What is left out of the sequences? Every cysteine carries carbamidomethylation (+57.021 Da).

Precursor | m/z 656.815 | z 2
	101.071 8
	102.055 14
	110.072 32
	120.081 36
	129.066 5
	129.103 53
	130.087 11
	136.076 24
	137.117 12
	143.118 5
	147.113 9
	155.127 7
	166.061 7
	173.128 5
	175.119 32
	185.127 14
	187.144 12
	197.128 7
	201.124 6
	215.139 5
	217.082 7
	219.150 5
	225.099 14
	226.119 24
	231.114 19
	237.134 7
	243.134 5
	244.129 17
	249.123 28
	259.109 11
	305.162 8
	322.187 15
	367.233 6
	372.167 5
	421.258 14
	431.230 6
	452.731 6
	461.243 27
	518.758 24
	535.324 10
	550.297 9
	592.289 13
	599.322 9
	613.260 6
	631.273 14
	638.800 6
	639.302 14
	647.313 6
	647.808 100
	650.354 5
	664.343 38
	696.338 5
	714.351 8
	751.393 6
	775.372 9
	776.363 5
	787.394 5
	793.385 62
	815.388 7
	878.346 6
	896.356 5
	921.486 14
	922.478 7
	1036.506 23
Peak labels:
y1 +R 175.119
y2 +F 322.187
y3 +V 421.258
y4 +E 550.297
y5 +N 664.343
y6 +E 793.385
y7 +K 921.486
y7++ 461.243
y8 +D 1036.506
y8++ 518.758
y9++ +F 592.289
y2-NH3 305.162
y5-NH3 647.313
y6-H2O 775.372
y6-NH3 776.363
y7-NH3++ 452.731
b2-H2O 259.109
b5-H2O 631.273
a1 102.055
a2 249.123
prec-H2O++ 647.808
int(DK) 244.129
imm. F 120.081
Candidate sequences: {"EFDKENEVFR": 0.99}
Explained intensity: 56%; Backbone bonds with an ion: 9 of 9; From protein: Zinc finger CCCH domain-containing protein 18 (ZC3H18, Q86VM9); Protein's organism: Homo sapiens; Residues whose order the peaks leave open: none

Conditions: The sample under study is from Homo sapiens. The sample: material: formalin-fixed paraffin-embedded tumor tissue; clinical group: diffuse large B-cell lymphoma; mixed: patient tumor and super-SILAC cell line standard; extract: tryptic peptides, strong anion exchange fractionation. Proteolysis was carried out with trypsin. Ion dissociation was performed by HCD.